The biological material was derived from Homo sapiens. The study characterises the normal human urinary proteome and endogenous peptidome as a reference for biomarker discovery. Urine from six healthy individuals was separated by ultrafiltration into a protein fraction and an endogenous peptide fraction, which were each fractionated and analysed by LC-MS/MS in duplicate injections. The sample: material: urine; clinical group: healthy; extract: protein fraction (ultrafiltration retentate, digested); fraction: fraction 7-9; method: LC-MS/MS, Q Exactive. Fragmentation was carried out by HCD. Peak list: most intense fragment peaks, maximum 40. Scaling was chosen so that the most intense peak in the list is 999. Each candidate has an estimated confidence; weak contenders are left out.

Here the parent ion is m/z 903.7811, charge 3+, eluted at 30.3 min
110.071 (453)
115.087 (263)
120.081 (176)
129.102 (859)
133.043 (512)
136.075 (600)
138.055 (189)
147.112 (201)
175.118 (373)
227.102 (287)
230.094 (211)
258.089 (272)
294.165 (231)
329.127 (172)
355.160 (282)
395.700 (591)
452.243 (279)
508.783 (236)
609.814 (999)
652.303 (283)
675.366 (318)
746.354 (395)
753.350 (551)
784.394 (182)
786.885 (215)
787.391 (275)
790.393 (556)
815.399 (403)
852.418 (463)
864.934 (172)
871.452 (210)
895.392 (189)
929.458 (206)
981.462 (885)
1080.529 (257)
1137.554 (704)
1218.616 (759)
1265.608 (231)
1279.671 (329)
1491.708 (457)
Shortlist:
1) HRQGPVN[+0.9840]LLSDPEQGVEVTGQYER (95%)
2) HRQ[+0.9840]GPVNLLSDPEQGVEVTGQYER (5%)
Localization is not certain.
Precursor error: +2.2 ppm
Intensity explained: 75%
Bonds covered: 14 of 23
Protein: Inter-alpha-trypsin inhibitor heavy chain H4 (ITIH4, Q14624)
Protein positions: 752-775
Protein's organism: Homo sapiens
Measured neutral mass: 2708.321 Da
Fragment assignments (best match):
imm H 110.071
imm Y 136.075
y1 175.118
PE internal 227.102
b2 294.165
PEQ internal 355.160
b7^2 395.700
b8^2 452.243
b9^2 508.783
b11^2 609.814
y5 652.303
b6 675.366
y13^2 746.354
y6 753.350
b14^2 786.885
b14^2 M+1 787.391
b7 790.393
b15^2 815.399
y7 852.418
b16^2 864.934
b17^2 929.458
y8 981.462
y9 1080.529
y10 1137.554
b11 1218.616
y11 1265.608
y13 1491.708